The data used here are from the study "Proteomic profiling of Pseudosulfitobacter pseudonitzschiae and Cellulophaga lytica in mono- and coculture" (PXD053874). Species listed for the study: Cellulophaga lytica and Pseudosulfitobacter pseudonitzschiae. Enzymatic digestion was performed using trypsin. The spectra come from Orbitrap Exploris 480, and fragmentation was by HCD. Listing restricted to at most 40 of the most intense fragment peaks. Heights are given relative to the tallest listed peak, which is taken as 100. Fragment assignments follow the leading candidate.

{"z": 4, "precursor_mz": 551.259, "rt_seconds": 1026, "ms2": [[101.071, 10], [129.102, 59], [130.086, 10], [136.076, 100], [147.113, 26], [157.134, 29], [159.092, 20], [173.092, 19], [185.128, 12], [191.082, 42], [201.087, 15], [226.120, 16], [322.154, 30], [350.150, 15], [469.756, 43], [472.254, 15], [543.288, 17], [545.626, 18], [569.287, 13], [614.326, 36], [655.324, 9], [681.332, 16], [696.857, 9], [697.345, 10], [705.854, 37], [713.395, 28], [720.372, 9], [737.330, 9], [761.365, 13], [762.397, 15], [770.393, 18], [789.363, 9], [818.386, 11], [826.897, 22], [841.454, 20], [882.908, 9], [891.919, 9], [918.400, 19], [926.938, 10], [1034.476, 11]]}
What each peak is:
m/z 147.113: y1 +K
m/z 1034.476: y9
m/z 655.324: y11^2+ +FK
m/z 826.897: y14^2+ +NQT
m/z 926.938: y16^2+ +AE
m/z 350.150: b2 +YW
m/z 129.102: y1-H2O
m/z 130.086: y1-NH3
m/z 761.365: y13-NH3^2+
m/z 818.386: y14-NH3^2+
m/z 882.908: y15-NH3^2+
m/z 322.154: a2
m/z 101.071: Q immonium
m/z 136.076: Y immonium
m/z 159.092: W immonium
Putative peptide: YWAENQTFKAENNSDKEK [90%]
Modifications: none | Intensity explained: 42% | Bond coverage: 5 of 17 | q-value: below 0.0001 | Organism: Cellulophaga lytica | Measured neutral mass: 2201.007 Da | Order taken from the database: Y1-W2, A3-E4, N5-T7, F8-K9, A10-E17
Likely also present: YPQVAAPAER/2 at m/z 551.29, with y4 472.254, y5 543.288, y6 614.326, y7 713.395, y8 841.454